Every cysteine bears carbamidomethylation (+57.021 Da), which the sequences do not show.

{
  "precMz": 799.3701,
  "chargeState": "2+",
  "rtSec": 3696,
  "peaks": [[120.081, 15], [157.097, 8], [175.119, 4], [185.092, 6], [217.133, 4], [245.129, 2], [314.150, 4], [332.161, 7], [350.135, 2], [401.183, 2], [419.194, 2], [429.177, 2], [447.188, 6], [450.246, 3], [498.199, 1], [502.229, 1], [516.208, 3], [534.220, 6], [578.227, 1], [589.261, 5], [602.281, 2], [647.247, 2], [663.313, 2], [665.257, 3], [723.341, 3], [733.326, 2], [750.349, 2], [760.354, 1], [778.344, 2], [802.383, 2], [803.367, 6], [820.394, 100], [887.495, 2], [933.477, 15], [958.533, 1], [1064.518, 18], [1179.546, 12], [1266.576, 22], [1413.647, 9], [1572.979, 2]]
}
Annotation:
820.394 → y7
1266.576 → y11
1064.518 → y9
120.081 → imm(F)
933.477 → y8
1179.546 → y10
1413.647 → y12
157.097 → a2
332.161 → b3
185.092 → b2
803.367 → y7-NH3
534.220 → b5
447.188 → internal PFSD
314.150 → b3-H2O
217.133 → internal PF-CO
175.119 → y1
450.246 → y3
516.208 → b5-H2O
665.257 → b6
723.341 → y6
647.247 → b6-H2O
245.129 → internal PF
750.349 → a7
778.344 → b7
350.135 → internal FSD
419.194 → b4
401.183 → b4-H2O
802.383 → y7-H2O
578.227 → internal PFSDM
Candidates, best first:
- SPFSDMLPGSEFQR (prob. 99%)
Elemental formula: C70H104N18O23S
Theoretical neutral mass: 1596.7242 Da
Precursor mass error: +0.9 ppm
Share of listed intensity explained: 93%
Cleavages seen: 9 of 13
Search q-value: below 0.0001
Protein: 2-oxoglutarate dehydrogenase complex component E1 (A0A3Q0KF78)
Protein positions: 848-861
Taxon: Schistosoma mansoni
Order not shown by the fragments: S1-P2, G9-E11, F12-Q13

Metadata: The sample was obtained from Schistosoma mansoni. Conditions of this sample: material: esophageal fragment; time: adult, 45 days after mouse infection. The digestion used trypsin.